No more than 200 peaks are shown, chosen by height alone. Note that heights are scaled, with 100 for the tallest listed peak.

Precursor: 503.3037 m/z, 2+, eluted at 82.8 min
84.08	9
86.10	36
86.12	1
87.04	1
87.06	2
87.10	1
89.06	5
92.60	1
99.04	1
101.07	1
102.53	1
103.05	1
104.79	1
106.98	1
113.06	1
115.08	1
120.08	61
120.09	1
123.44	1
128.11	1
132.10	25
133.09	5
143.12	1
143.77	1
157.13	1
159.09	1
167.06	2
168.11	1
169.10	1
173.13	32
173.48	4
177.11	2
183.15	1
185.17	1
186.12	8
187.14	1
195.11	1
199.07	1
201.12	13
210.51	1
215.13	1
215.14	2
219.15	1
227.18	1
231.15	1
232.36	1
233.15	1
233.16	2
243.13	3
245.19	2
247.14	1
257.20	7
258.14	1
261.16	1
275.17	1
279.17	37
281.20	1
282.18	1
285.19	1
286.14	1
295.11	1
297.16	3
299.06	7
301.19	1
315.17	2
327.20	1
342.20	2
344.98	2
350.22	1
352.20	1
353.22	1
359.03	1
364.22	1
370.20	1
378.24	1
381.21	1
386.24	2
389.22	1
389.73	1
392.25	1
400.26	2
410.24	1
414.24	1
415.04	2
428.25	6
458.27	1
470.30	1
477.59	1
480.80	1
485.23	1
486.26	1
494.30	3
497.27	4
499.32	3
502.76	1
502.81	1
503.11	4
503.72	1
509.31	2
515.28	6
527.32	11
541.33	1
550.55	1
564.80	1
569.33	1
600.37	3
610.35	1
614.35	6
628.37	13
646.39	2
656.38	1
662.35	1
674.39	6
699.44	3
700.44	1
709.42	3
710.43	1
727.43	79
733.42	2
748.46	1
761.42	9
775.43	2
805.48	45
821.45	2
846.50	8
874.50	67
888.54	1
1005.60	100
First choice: SLGKELVFL
Reliability: 99%
Alternative assignments: n/a
Modified residues: none
Calculated mass: 1004.5906 Da
Precursor error: +2.2 ppm
Matched intensity: 80%
Bond coverage: 7 of 8
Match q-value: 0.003
Source protein: BLOC-3 complex member HPS4 (HPS4, Q9NQG7)
Position in protein: 355-363
Organism: Homo sapiens
Measured neutral mass: 1004.593 Da
Annotated peaks: y1 (132.10) | y2 (279.17) | y3 (378.24) | y6 (748.46) | y7 (805.48) | b2 (201.12) | b3 (258.14) | b4 (386.24) | b5 (515.28) | b6 (628.37) | b7 (727.43) | b7++ (364.22) | b8 (874.50) | y2-H2O (261.16) | b5-H2O (497.27) | b6-H2O (610.35) | b7-H2O (709.42) | a2 (173.13) | a6 (600.37) | a7 (699.44) | a8 (846.50) | precursor-H2O++ (494.30) | precursor (1005.60) | int. GK (186.12) | int. EL-CO (215.14) | int. VF-CO (219.15) | int. EL (243.13) | int. VF (247.14) | int. GKE-H2O (297.16) | int. GKE (315.17) | int. ELV (342.20) | int. LGKE (428.25) | int. KELV (470.30) | immonium K-NH3 (84.08) | immonium L/I (86.10) | immonium F (120.08) | a7 iso1 (700.44) | b7-H2O iso1 (710.43)

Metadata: The sample was sourced from Homo sapiens. Recorded for this sample: run type: fraction series; strain: SK-N-MC expressing HLA-A*02:01; material: cells; health: Ewing sarcoma; treatment: untreated; extract: HLA class I peptides (bb7.2 immunoprecipitation); fraction: 5. Digestion protocol: none (no protease). What were the spectra measured on? Orbitrap Fusion.